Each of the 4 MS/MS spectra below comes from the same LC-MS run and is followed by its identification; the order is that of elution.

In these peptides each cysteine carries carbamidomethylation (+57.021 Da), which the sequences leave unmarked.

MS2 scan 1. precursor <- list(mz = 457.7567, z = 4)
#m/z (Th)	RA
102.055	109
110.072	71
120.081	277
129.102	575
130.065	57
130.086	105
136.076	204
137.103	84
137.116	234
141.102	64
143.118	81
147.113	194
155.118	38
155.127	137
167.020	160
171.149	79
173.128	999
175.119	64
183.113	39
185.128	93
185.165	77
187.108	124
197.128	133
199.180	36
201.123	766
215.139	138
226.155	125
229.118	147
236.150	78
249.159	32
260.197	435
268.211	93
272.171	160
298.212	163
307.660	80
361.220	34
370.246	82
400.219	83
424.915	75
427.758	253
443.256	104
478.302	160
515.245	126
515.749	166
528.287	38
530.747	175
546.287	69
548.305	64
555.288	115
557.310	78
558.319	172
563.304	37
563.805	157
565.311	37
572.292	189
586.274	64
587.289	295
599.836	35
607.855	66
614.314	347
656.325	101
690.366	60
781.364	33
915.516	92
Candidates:
1. VKGDVDVSLPKVESDLK (90%)
Mass error: -0.7 ppm; Intensity explained: 24%; Bond coverage: 7 of 16
Peak labels: y1 = 147.113; y2 = 260.197; y6 = 690.366; y8 = 915.516; y10++ = 558.319; y11++ = 607.855; b4 = 400.219; b6 = 614.314; b6++ = 307.660; y1-H2O = 129.102; y1-NH3 = 130.086; imm(E) = 102.055

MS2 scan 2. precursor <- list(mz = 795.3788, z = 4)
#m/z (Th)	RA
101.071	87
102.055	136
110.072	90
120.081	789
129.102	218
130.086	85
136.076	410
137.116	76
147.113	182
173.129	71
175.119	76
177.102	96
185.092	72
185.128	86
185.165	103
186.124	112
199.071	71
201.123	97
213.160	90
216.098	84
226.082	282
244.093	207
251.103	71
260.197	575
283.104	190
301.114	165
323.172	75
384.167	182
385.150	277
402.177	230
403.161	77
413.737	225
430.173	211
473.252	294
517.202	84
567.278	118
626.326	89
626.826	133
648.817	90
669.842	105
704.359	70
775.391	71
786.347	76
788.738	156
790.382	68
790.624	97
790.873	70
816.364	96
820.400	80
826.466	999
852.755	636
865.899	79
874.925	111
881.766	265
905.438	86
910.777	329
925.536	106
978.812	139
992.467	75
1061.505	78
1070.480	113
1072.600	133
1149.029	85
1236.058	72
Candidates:
1. ENGFSSPPQIKDEPEDDGYFVPPKEDIK selected as M+1 (90%)
Intensity explained: 67%; Bond coverage: 13 of 27
Peak labels: y1 = 147.113; y2 = 260.197; y7 = 826.466; y7++ = 413.737; y8 = 925.536; y9 = 1072.600; y12++ = 704.359; y15++ = 874.925; y21+++ = 820.400; y22+++ = 852.755; y23+++ = 881.766; y24+++ = 910.777; y26+++ = 978.812; b2 = 244.093; b3 = 301.114; y1-H2O = 129.102; y1-NH3 = 130.086; b2-H2O = 226.082; b3-H2O = 283.104; b4-H2O = 430.173; b5-H2O = 517.202; a1 = 102.055; a2 = 216.098; parent-H2O++++ = 790.624; parent-NH3++++ = 790.873; internal-SP = 185.092; internal-PPQ = 323.172; internal-PPKED = 567.278; imm(Q) = 101.071; imm(F) = 120.081; imm(Y) = 136.076

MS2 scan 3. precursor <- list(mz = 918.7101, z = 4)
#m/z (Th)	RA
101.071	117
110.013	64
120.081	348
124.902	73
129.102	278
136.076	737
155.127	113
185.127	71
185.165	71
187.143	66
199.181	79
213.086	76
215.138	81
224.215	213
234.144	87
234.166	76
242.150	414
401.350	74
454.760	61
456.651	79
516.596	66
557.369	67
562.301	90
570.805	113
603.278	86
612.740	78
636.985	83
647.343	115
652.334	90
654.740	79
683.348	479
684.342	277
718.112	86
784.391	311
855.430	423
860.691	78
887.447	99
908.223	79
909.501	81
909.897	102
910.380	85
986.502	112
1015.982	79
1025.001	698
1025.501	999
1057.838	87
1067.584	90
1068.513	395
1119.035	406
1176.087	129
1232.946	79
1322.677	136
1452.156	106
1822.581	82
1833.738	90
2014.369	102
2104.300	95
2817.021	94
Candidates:
1. IQLKPEQ[Deamidated]FSSYLTSPDVGFSSYELVATPHNTSK (85%)
2. IQLKPEQFSSYLTSPDVGFSSYELVATPHNTSK selected as M+1 (5%)
Mass error: +1.9 ppm; Intensity explained: 64%; Bond coverage: 10 of 32
Peak labels (best match): y2 = 234.144; y6 = 683.348; y7 = 784.391; y8 = 855.430; y10 = 1067.584; y19++ = 1025.001; y20++ = 1068.513; y21++ = 1119.035; b2 = 242.150; b11 = 1322.677; y1-H2O = 129.102; y19-H2O++ = 1015.982; internal-LT-CO = 187.143; internal-PD = 213.086; internal-LT = 215.138; internal-PDVGFS = 603.278; imm(Q) = 101.071; imm(F) = 120.081; imm(Y) = 136.076; y19++ 13C = 1025.501

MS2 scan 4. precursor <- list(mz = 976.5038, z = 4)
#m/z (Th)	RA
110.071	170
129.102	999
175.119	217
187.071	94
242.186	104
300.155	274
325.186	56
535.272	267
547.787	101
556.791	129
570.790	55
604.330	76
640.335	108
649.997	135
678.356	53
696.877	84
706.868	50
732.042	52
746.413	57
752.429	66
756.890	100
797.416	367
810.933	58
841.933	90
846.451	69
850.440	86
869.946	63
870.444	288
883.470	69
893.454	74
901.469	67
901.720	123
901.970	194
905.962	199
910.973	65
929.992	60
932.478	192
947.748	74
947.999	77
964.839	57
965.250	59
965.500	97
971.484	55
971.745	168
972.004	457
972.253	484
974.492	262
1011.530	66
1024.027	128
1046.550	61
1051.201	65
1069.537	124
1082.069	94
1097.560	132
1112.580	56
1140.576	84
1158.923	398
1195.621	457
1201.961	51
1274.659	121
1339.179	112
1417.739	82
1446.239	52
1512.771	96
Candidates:
1. DAIKPNLMQTLEGTPVFVHAGPFANIAHGNSSIIADR selected as M+1 (90%)
Intensity explained: 74%; Bond coverage: 20 of 36
Peak labels: y1 = 175.119; y9 = 932.478; y10 = 1069.537; y10++ = 535.272; y11 = 1140.576; y11++ = 570.790; y16++ = 841.933; y17++ = 870.444; y18++ = 905.962; y19++ = 974.492; y19+++ = 649.997; y20++ = 1024.027; y21++ = 1097.560; y21+++ = 732.042; y23++ = 1195.621; y23+++ = 797.416; y25++ = 1274.659; y26++ = 1339.179; y28++ = 1446.239; y33+++ = 1158.923; y34++++ = 901.469; b2 = 187.071; b3 = 300.155; b7 = 752.429; b8 = 883.470; b9 = 1011.530; b10 = 1112.580; b10++ = 556.791; b14 = 1512.771; b14++ = 756.890; b19++ = 1046.550; b20++ = 1082.069; b10-H2O++ = 547.787; b11-H2O++ = 604.330; parent-H2O++++ = 971.745; parent-NH3++++ = 972.004; internal-IK = 242.186; internal-PNL = 325.186; imm(H) = 110.071; y34++++ 13C = 901.720; y34++++ 13C2 = 901.970; parent-NH3++++ 13C = 972.253

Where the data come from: Sample source (organism): Homo sapiens. The proteins were cleaved with trypsin. Fragmented by HCD.